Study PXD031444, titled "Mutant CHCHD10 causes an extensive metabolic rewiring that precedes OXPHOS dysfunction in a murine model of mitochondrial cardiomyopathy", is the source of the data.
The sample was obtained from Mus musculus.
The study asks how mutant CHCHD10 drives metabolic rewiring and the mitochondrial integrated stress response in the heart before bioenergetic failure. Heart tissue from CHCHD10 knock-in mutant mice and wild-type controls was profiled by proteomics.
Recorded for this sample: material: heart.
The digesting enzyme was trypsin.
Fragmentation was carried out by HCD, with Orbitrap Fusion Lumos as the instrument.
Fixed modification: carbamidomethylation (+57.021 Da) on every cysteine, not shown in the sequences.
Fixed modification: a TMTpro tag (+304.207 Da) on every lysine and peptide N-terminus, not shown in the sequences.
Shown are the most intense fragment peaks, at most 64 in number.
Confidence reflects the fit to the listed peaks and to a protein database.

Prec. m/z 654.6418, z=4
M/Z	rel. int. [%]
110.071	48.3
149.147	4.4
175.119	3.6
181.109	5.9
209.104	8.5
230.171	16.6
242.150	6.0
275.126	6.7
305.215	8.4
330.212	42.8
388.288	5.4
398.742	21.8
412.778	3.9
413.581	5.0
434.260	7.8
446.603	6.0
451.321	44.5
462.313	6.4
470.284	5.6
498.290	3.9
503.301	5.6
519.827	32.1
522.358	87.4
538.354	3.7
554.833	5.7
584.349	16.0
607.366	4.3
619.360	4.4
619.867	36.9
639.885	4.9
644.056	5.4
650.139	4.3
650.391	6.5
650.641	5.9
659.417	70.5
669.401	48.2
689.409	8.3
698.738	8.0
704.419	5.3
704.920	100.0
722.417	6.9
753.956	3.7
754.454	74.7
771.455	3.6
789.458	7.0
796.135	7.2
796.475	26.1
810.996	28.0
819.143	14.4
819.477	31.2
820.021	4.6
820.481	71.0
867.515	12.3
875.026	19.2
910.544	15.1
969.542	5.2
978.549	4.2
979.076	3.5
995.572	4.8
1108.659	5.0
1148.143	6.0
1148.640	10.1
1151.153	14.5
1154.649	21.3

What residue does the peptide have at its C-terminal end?
K = lysine.

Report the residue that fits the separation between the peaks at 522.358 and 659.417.
Here the gap is 137.059, a match for histidine (H) with its residue mass of 137.059.

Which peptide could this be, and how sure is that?
SKVDEAVAVLQAHHAK
How sure: 99%

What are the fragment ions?
110.071: imm. H, 181.109: int(AH-CO), 209.104: int(AH), 242.150: int(LQ), 275.126: int(HH), 305.215: cleaved tag, 330.212: y3 2+, 398.742: y4 2+, 412.778: b2 2+, 434.260: y5 2+, 451.321: y1, 462.313: b3 2+, 498.290: y6 2+, 519.827: b4 2+, 522.358: y2, 554.833: y7 2+, 584.349: b5 2+, 619.867: b6 2+, 639.885: y9 2+, 650.139: parent-H2O 4+, 650.391: parent-NH3 4+, 650.641: parent-NH3 4+ M+1, 659.417: y3, 669.401: b7 2+, 698.738: b14 3+, 704.920: b8 2+, 722.417: b15 3+, 754.454: b9 2+, 789.458: y12 2+, 796.475: y4, 810.996: b10 2+, 867.515: y5, 875.026: b11 2+, 910.544: b12 2+, 978.549: y6-NH3, 979.076: b13 2+, 995.572: y6, 1108.659: y7

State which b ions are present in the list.
b2, b3, b4, b5, b6, b7, b8, b9, b10, b11, b12, b13, b14 and b15.

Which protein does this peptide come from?
Polyadenylate-binding protein (Pabpc4, Q6PHQ9), residues 630 to 645.

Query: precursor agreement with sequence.
The calculated m/z comes out at 654.6417, for an error of +0.2 ppm.

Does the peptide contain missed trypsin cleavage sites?
Total missed: 1 (after K2).